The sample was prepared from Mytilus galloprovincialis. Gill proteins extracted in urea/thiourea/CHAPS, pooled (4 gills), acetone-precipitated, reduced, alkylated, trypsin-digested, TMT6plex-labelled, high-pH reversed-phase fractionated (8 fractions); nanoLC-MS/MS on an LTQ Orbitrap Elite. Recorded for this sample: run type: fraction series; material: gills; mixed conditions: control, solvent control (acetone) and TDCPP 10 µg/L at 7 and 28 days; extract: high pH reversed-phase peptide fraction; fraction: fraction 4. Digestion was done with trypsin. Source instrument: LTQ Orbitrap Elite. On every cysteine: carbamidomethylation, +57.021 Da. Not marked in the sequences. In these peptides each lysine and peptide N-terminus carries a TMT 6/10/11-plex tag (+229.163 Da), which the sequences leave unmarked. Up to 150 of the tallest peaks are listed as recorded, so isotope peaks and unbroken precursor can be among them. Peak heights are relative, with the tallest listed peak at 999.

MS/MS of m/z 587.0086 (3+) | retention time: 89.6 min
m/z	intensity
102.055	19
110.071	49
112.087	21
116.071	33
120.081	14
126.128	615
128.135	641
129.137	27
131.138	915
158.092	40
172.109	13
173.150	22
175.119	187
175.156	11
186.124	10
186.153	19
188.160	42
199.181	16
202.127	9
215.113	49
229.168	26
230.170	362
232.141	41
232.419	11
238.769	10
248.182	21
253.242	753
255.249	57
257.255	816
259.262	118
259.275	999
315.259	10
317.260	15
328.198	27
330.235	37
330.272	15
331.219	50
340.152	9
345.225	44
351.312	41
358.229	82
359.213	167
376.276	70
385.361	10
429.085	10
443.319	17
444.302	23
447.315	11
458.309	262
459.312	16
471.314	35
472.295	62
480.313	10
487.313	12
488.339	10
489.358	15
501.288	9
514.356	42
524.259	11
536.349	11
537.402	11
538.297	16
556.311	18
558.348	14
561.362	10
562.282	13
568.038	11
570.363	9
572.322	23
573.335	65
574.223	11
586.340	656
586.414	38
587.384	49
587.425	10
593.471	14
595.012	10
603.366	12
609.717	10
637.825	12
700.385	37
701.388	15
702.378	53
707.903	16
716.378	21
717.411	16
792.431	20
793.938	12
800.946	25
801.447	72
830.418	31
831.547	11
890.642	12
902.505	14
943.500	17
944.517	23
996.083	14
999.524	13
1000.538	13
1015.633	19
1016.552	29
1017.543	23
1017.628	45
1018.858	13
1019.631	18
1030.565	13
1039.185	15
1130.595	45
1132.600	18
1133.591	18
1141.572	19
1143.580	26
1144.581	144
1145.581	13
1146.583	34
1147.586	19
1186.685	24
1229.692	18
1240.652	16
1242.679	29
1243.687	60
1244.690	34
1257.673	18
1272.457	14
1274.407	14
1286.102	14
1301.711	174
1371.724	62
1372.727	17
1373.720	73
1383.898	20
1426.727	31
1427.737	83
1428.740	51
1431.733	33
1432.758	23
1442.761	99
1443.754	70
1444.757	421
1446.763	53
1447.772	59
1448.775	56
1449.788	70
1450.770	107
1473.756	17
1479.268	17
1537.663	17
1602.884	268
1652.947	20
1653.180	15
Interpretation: EINNKEDIIGR
Est. probability: 0.99
Other contenders: none found
Mods: only the fixed ones; Chemical formula: C70[13C]8H133N19[15N]2O24; Calculated mass: 1758.0041 Da; Matched intensity: 36%; From protein: Uncharacterized protein (MGAL_10B026829, A0A8B6HMS4); Observed mass: 1758.004 Da; Order taken from the database: none
What each peak is: [(102.055, "imm. E"), (112.087, "imm. R-NH3"), (126.128, "tag reporter"), (128.135, "tag reporter"), (129.137, "tag reporter"), (131.138, "tag reporter"), (158.092, "y1-NH3"), (175.119, "y1"), (215.113, "y2-NH3"), (230.170, "whole tag"), (232.141, "y2"), (328.198, "y3-NH3"), (331.219, "a1"), (345.225, "y3"), (359.213, "b1"), (444.302, "a2"), (458.309, "y4"), (459.312, "y4 isotope"), (472.295, "b2"), (556.311, "y5-NH3"), (558.348, "a3"), (573.335, "y5"), (700.385, "b4"), (701.388, "b4 isotope"), (702.378, "y6"), (707.903, "b8++"), (1186.685, "b6"), (1301.711, "b7")]